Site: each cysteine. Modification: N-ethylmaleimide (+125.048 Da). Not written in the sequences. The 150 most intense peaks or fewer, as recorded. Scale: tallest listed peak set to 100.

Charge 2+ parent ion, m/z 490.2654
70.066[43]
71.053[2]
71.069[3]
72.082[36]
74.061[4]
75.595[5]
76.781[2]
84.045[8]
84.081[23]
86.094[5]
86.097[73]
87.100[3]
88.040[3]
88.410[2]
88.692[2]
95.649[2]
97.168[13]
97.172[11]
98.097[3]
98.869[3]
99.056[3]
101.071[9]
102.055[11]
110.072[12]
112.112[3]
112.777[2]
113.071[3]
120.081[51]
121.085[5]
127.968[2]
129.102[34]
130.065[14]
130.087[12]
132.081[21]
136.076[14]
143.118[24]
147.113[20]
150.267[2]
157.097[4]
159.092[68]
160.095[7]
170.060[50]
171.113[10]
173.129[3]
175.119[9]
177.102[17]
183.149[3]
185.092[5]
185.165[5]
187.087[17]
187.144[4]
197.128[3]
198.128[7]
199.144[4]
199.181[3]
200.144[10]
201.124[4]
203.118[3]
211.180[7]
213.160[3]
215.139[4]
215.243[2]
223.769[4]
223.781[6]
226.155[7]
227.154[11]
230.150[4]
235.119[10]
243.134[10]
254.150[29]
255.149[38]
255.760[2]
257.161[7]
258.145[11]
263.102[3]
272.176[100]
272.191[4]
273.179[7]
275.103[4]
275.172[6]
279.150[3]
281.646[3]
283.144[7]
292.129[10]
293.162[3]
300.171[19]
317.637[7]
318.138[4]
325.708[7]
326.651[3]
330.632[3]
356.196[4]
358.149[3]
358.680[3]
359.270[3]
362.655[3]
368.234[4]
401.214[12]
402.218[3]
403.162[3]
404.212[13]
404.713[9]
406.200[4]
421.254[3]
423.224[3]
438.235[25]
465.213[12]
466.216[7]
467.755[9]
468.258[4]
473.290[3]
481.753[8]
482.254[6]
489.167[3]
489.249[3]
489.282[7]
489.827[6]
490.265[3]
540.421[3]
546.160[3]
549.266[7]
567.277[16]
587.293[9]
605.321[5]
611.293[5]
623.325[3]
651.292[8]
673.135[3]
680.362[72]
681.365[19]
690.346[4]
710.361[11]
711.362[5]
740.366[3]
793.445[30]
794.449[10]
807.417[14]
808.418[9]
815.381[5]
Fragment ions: {"147.113": "y1+", "275.172": "y2+", "438.235": "y3+", "567.277": "y4+", "680.362": "y5+", "793.445": "y6+", "300.171": "b2+", "129.102": "y1-H2O+", "130.087": "y1-NH3+", "257.161": "y2-H2O+", "258.145": "y2-NH3+", "549.266": "y4-H2O+", "272.176": "a2+", "481.753": "p-NH3++", "490.265": "p++", "406.200": "int(IEY)", "84.045": "imm. E-H2O", "84.081": "imm. K-NH3", "86.097": "imm. L/I", "101.071": "imm. Q", "102.055": "imm. E", "136.076": "imm. Y", "159.092": "imm. W", "87.100": "imm. L/I isotope", "160.095": "imm. W isotope", "273.179": "a2+ isotope", "482.254": "p-NH3++ isotope", "681.365": "y5+ isotope", "794.449": "y6+ isotope"}
Best hit: WIIEYQK
Match confidence: 99%
Mods: none | Molecular formula: C48H70N10O12 | Monoisotopic mass: 978.5175 Da | Precursor mass error: -1.2 ppm | Explained intensity: 43% | Bond coverage: 6 of 6 | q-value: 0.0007 | Species: Drosophila melanogaster | Observed mass: 978.516 Da | Residues whose order the peaks leave open: none

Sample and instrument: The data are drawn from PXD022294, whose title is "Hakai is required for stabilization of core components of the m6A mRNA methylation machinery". Species of origin: Drosophila melanogaster. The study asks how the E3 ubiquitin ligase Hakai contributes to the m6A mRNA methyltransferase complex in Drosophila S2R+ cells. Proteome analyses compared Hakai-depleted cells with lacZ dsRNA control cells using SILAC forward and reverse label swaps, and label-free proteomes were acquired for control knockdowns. Sample conditions: strain: S2R+; material: cells; genotype: control knockdown (lacZ dsRNA). Enzymatic digestion was performed using trypsin. These are HCD spectra acquired on Q Exactive Plus.